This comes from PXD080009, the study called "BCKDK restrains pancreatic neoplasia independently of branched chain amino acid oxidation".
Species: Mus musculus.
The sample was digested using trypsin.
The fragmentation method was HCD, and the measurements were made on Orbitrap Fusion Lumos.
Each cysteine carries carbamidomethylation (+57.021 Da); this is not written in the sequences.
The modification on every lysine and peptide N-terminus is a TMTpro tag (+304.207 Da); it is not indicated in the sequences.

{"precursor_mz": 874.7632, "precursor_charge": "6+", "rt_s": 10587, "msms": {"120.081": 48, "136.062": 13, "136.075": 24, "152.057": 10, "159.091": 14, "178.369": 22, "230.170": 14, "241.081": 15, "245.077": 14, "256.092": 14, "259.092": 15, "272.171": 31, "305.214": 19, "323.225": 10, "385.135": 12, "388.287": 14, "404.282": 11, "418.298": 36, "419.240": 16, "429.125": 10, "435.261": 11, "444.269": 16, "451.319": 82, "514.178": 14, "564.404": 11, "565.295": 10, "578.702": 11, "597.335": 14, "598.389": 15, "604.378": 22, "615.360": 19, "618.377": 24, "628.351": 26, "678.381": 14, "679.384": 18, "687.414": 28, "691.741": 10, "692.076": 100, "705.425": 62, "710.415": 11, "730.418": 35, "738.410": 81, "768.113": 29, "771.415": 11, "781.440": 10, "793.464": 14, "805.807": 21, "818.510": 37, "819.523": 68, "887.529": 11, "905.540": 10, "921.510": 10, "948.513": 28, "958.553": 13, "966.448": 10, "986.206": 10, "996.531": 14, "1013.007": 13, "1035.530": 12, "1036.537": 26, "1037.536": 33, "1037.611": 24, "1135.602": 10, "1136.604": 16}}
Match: LWTLSANDMEDDS(+79.97)VDLIDS(+79.97)DELLDPEDLKRPDPASLK
Estimated confidence: 0.55
Also possible: LWTLS(+79.97)ANDMEDDS(+79.97)VDLIDSDELLDPEDLKRPDPASLK (prob. 0.15); LWTLS(+79.97)ANDMEDDSVDLIDS(+79.97)DELLDPEDLKRPDPASLK (prob. 0.15)
Protein match: Anamorsin (Ciapin1, Q8WTY4)
Species: Mus musculus
Interpreted peaks, assuming the first: {"imm(W)": 159.091, "internal-ED": 245.077, "whole tag": 305.214, "b1": 418.298, "y1": 451.319, "y2": 564.404, "b2": 604.378, "b3-H2O": 687.414, "y13 3+": 692.076, "b3": 705.425, "y14 3+": 730.418, "y15 3+": 768.113, "y16 3+": 805.807, "b4": 818.510, "y5": 819.523, "b5-H2O": 887.529, "b5": 905.540, "y13 2+": 1037.611}